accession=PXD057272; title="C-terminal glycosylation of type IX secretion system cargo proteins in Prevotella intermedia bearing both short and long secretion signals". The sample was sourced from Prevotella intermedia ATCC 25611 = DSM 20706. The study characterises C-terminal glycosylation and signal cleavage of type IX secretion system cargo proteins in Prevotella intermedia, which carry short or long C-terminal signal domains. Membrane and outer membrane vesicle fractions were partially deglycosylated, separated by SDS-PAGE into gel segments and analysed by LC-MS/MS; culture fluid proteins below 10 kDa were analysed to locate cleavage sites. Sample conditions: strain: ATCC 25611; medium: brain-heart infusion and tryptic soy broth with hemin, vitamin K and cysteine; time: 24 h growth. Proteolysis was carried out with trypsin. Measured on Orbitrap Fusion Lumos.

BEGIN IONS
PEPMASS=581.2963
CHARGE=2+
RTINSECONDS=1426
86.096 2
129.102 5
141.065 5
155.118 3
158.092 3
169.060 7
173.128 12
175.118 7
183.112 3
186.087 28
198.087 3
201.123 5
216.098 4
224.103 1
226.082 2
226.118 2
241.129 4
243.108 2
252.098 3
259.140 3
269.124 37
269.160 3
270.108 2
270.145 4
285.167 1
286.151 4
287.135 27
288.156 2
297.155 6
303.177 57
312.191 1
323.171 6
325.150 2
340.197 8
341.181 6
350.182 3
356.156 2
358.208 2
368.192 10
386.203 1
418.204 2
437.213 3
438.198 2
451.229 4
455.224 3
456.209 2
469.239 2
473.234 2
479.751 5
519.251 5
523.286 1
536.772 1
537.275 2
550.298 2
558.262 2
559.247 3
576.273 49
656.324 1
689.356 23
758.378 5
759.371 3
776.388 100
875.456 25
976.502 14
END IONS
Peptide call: ANTVSIGTDQR (near certain)
Mods: none; Formula: C46H80N16O19; Intensity explained: 85%; Cleavages seen: 9 of 10; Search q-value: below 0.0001; Measured neutral mass: 1160.578 Da; Order not shown by the fragments: A1-N2
Assigned peaks:
- 776.388: y7
- 303.177: y2
- 576.273: y5
- 269.124: b3-18
- 186.087: b2
- 287.135: b3
- 875.456: y8
- 689.356: y6
- 976.502: y9
- 173.128: int(TV-28)
- 368.192: b4-18
- 169.060: b2-17
- 175.118: y1
- 519.251: y4
- 201.123: int(TV)
- 479.751: y9-18^2
- 758.378: y7-18
- 270.145: int(TVS-18)
- 286.151: y2-17
- 216.098: int(NT)
- 559.247: y5-17
- 158.092: a2
- 198.087: int(NT-18)
- 455.224: b5-18
- 259.140: a3
- 183.112: int(TV-18)
- 270.108: b3-17
- 456.209: b5-17
- 418.204: y3
- 558.262: y5-18
- 358.208: a4
- 288.156: int(TVS)
- 86.096: immonium L/I
- 473.234: b5
- 536.772: y10-18^2
- 386.203: b4
- 285.167: y2-18